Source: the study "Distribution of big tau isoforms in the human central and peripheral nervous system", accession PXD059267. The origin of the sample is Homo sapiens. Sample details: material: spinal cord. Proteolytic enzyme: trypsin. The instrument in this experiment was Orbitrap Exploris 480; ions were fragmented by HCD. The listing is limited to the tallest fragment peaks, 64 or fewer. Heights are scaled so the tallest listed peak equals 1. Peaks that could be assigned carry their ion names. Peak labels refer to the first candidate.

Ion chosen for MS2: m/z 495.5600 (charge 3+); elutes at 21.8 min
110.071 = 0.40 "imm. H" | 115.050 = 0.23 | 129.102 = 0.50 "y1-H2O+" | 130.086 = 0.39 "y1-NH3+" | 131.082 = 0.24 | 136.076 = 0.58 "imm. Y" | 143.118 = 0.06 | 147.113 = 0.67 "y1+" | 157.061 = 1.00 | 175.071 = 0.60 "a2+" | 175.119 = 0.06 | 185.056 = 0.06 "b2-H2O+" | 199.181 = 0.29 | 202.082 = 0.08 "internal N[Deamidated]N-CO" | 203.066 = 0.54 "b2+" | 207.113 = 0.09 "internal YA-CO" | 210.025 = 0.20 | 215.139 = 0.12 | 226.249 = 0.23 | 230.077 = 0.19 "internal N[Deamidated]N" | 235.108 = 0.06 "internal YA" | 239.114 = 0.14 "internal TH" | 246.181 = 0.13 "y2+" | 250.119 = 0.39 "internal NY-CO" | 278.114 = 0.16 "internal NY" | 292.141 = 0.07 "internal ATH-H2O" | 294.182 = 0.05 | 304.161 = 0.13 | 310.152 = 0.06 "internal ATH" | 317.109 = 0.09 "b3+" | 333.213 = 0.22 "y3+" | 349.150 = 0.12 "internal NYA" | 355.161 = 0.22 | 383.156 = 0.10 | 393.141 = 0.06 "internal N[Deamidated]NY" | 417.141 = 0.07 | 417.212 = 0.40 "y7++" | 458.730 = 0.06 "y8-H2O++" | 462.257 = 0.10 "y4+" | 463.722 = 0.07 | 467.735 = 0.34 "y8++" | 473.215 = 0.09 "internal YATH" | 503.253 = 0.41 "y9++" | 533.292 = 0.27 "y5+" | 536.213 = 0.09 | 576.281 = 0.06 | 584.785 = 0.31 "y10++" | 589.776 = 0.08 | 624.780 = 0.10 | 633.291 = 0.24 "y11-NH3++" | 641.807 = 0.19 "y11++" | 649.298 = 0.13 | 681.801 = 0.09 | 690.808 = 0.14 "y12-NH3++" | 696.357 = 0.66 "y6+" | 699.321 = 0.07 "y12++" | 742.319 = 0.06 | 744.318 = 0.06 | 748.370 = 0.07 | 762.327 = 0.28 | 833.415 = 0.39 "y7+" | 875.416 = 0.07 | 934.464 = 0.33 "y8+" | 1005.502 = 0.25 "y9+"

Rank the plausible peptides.
SN[Deamidated]NYATHYAESVK
Conf.: 95%

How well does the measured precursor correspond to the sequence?
Calculated m/z 495.5599 implies an error of +0.2 ppm.

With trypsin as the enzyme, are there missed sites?
Zero missed sites.